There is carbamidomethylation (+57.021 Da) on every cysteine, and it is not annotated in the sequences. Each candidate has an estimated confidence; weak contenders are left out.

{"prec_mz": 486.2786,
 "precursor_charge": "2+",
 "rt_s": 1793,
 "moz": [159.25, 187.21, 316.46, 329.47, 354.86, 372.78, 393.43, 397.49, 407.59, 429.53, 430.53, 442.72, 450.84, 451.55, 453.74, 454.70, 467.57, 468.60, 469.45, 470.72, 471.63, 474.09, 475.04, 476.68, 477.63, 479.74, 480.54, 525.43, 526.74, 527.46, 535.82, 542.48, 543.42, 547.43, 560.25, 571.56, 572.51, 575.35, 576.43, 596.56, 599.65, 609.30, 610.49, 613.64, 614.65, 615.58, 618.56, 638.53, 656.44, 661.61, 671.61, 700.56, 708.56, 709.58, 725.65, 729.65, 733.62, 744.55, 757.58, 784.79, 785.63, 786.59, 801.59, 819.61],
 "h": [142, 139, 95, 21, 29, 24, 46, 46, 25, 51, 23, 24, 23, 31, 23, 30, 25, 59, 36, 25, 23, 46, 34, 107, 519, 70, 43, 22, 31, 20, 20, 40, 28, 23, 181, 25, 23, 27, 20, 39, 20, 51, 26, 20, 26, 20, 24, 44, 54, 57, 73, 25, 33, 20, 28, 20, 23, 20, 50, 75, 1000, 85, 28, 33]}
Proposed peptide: SVNELIYK[Label:13C(6)] (almost certain, 99%)
Chemical formula: C38[13C]6H72N10O14
Intensity explained: 56%
Neutral mass: 970.543 Da
Order not shown by the fragments: S1-V2
Peak annotations: 316.46 y2; 429.53 y3; 542.48 y4; 671.61 y5; 785.63 y6; 187.21 b2; 656.44 b6; 819.61 b7; 638.53 b6-H2O; 801.59 b7-H2O; 159.25 a2; 477.63 parent-H2O++; 786.59 y6 isotope

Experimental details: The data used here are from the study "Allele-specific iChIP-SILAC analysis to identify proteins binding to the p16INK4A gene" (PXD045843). The sample derives from Homo sapiens. Recorded for this sample: strain: HCT116; material: cells; treatment: anti-FLAG immunoprecipitation (iChIP of p16INK4A locus). The protein sample was treated with trypsin for digestion. Data were collected with CID fragmentation on LTQ Orbitrap Velos. Fragment masses are of low resolution, good to about 0.5 m/z.